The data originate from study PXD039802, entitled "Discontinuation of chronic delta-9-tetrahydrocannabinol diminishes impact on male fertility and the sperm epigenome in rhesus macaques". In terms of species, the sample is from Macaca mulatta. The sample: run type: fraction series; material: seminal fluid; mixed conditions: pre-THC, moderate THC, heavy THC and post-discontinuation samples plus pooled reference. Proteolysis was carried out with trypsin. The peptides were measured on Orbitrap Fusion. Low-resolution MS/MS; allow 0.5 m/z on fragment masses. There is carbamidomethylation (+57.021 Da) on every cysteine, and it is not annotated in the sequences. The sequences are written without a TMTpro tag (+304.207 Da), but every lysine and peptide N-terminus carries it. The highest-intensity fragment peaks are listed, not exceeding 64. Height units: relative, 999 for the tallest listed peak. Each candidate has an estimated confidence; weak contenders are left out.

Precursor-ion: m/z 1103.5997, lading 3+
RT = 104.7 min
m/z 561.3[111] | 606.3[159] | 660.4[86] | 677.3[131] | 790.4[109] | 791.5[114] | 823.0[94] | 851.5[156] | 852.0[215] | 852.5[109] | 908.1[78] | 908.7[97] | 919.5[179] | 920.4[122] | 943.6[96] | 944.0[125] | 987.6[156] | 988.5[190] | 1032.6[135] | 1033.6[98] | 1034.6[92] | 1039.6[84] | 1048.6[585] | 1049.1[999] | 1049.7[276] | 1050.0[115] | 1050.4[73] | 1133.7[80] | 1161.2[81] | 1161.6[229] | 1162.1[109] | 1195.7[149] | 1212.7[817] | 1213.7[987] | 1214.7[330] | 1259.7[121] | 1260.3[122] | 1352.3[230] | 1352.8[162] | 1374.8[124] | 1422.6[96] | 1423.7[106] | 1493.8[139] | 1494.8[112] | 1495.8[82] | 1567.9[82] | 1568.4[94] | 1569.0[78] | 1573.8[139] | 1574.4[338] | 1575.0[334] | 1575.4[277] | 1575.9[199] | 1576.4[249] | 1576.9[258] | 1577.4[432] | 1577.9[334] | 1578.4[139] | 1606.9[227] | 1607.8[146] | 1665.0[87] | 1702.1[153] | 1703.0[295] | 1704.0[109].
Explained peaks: 561.3 y4+ | 606.3 b3+ | 660.4 y5+ | 677.3 b4+ | 790.4 b5+ | 791.5 y6+ | 823.0 y11++ | 851.5 y12++ | 908.1 y13++ | 919.5 b6+ | 920.4 b6+ isotope | 943.6 y14++ | 987.6 y8+ | 1032.6 b7+ | 1033.6 b7+ isotope | 1039.6 b14-H2O++ | 1048.6 b14++ | 1133.7 b8+ | 1161.2 b16++ | 1212.7 y10+ | 1422.6 b10+ | 1423.7 b10+ isotope | 1493.8 b11+ | 1494.8 b11+ isotope | 1606.9 b12+ | 1607.8 b12+ isotope | 1702.1 y12+
Potential peptides:
1) EGDALELTCEAIGKPQPVMVTWVR with an M+1 precursor (0.65)
2) EGDALELTCEAIGKPQ[Deamidated]PVMVTWVR (0.15)
Deamidation and a 13C precursor both add about 1 Da.